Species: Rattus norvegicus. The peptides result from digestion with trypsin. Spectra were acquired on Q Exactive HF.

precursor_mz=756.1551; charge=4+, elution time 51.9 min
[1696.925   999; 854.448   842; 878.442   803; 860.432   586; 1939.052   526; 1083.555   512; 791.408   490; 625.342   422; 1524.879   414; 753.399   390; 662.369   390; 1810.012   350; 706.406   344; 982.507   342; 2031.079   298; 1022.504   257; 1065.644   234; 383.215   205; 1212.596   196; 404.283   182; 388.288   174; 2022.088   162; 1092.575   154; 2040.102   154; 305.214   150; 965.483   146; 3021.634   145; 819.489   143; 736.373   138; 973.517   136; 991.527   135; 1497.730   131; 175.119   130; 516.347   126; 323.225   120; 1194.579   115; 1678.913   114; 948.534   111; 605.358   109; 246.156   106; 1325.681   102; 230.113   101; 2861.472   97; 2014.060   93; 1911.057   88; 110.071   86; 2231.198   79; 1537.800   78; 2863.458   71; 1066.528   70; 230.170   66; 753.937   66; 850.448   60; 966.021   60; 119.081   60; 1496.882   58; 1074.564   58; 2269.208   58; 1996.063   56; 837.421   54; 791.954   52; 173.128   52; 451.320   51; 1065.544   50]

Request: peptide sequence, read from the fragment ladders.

The neutral mass of the precursor (m/z 756.1551, 4+) is 3020.591 Da.

y ions read from the C-terminal end; the starting point is water plus a proton (19.018):
y1 175.119: +156.101 = R
y2 246.156: +71.037 = A
y3 383.215: +137.059 = H
y5 625.342: +242.127 = a gap consistent with E + L/I
y6 753.399: +128.057 = Q
y7 854.448: +101.049 = T
y8 982.507: +128.059 = Q
y9 1083.555: +101.048 = T
y10 1212.596: +129.041 = E
y11 1325.681: +113.085 = L/I
y13 1497.730: +172.049 = a gap consistent with D + G
y15 2031.079: +533.349 = a gap consistent with K(+304.21) + T
y17 2231.198: +200.119 = a gap consistent with L/I + S, or T + V
Between the last y ion and the whole peptide (MH+): 790.40 = an unresolved gap

b series, N-terminal residue first, counted from a proton (1.007):
b1 404.283: +403.276 = V with the terminal +304.21
b3 662.369: +258.086 = a gap consistent with E + E
b4 791.408: +129.039 = E
b5 878.442: +87.034 = S
b6 991.527: +113.085 = L/I
b7 1092.575: +101.048 = T
b8 1524.879: +432.304 = K(+304.21)
b10 1696.925: +172.046 = a gap consistent with D + G
b11 1810.012: +113.087 = L/I
b12 1939.052: +129.040 = E
b13 2040.102: +101.050 = T
b15 2269.208: +229.106 = a gap consistent with Q + T

What the steps support is [TMTpro]-V{258.086}ESLTK[TMTpro]{172.046}LETQTQ{242.127}HAR; they leave the rest open. L is written for L/I.

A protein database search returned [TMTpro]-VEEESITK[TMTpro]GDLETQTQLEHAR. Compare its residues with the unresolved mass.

258.086: EE, 258.085 by calculation
172.046: GD, 172.048 by calculation
242.127: LE, 242.127 by calculation
The whole peptide comes to 3020.591 Da, against 3020.591 measured.

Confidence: 99%
Peak identities:
* 110.071 = imm(H)
* 175.119 = y1
* 230.113 = TQ internal
* 246.156 = y2
* 305.214 = cleaved tag
* 383.215 = y3
* 404.283 = b1
* 605.358 = K[TMTpro]GD internal
* 625.342 = y5
* 662.369 = b3
* 706.406 = TK[TMTpro]GD internal
* 736.373 = y6-NH3
* 753.399 = y6
* 753.937 = b8-H2O^2+
* 791.408 = b4
* 837.421 = y7-NH3
* 850.448 = a5
* 854.448 = y7
* 860.432 = b5-H2O
* 878.442 = b5
* 965.483 = y8-NH3
* 973.517 = b6-H2O
* 982.507 = y8
* 991.527 = b6
* 1065.544 = y9-H2O
* 1066.528 = y9-NH3
* 1074.564 = b7-H2O
* 1083.555 = y9
* 1092.575 = b7
* 1194.579 = y10-H2O
* 1212.596 = y10
* 1325.681 = y11
* 1496.882 = a8
* 1497.730 = y13
* 1524.879 = b8
* 1678.913 = b10-H2O
* 1696.925 = b10
* 1810.012 = b11
* 1911.057 = a12
* 1939.052 = b12
* 2014.060 = y15-NH3
* 2022.088 = b13-H2O
* 2031.079 = y15
* 2040.102 = b13
* 2231.198 = y17
* 2269.208 = b15